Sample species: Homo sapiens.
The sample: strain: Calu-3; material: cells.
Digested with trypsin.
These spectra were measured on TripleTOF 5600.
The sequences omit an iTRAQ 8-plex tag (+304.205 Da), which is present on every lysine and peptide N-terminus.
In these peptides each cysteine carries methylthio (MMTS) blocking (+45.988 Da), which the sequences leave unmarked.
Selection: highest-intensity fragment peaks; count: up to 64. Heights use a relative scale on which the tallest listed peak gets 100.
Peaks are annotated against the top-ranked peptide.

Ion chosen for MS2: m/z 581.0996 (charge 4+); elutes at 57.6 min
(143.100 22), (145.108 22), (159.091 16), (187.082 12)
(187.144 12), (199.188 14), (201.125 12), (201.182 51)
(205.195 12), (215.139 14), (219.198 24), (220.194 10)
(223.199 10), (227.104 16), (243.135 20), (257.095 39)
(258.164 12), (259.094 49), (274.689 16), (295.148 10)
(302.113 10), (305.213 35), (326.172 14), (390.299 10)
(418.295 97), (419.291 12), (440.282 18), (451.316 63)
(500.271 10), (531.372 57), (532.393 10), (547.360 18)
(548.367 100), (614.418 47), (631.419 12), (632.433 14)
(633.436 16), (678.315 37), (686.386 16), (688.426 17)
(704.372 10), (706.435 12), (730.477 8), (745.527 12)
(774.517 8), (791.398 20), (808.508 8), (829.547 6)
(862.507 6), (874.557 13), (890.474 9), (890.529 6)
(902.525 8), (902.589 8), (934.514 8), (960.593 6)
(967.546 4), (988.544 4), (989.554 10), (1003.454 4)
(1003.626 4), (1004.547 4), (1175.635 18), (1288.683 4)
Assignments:
187.144 int IT-28
215.139 int IT
243.135 int LE
259.094 int EE
274.689 y(2)(2+)
305.213 tag ion
390.299 a(1)
418.295 b(1)
451.316 y(1)
531.372 b(2)
548.367 y(2)
614.418 b(3)-18
631.419 y(3)-18
632.433 b(3)
688.426 y(4)-18
706.435 y(4)
745.527 b(4)
874.557 b(5)
1175.635 b(8)
Rank 1: IITLEEGDIILTGTPK
Confidence: almost certain, 99%
Formula: C91[13C]14H181N23[15N]2O32
Theoretical neutral mass: 2320.3715 Da
Matched intensity: 51%
Cleavages seen: 9 of 15
Protein match: Oxaloacetate tautomerase FAHD1, mitochondrial (FAHD1, Q6P587)
Protein positions: 176-191
Species: Homo sapiens